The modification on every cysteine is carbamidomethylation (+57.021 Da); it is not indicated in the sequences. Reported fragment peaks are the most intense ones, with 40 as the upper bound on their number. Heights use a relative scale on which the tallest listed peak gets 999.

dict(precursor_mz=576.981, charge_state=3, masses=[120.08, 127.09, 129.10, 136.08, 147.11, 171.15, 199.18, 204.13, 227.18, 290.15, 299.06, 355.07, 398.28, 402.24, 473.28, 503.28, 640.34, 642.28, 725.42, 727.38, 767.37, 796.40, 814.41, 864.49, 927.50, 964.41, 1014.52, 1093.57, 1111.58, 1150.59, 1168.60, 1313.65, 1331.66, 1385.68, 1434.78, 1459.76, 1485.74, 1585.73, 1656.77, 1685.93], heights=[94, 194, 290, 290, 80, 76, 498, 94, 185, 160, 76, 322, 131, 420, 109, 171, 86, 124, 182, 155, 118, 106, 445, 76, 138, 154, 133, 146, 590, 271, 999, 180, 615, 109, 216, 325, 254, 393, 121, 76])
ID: LLK(carb)YGPSLSSHTPTGK
Conf.: probable
Chemical formula: C77H125N21O24
Calculated mass: 1727.9206 Da
Intensity explained: 68%
Bond coverage: 13 of 15
Neutral mass: 1727.921 Da
Order taken from the database: P13-T14
Matched peaks: 147.11 is y1 | 204.13 is y2 | 402.24 is y4 | 503.28 is y5 | 640.34 is y6 | 727.38 is y7 | 814.41 is y8 | 927.50 is y9 | 1014.52 is y10 | 1111.58 is y11 | 1168.60 is y12 | 1331.66 is y13 | 227.18 is b2 | 398.28 is b3 | 129.10 is y1-H2O | 796.40 is y8-H2O | 1093.57 is y11-H2O | 1150.59 is y12-H2O | 1313.65 is y13-H2O | 1485.74 is y14-NH3 | 199.18 is a2 | 136.08 is Imm-Y

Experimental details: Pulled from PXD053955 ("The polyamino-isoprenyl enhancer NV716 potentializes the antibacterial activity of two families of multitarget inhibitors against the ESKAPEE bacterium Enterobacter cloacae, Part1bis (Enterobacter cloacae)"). Species of origin: Enterobacter cloacae. Proteins were cut into peptides with trypsin. Instrument = Q Exactive Plus. Fragments with a clear isotope pattern were recalculated as singly charged ions.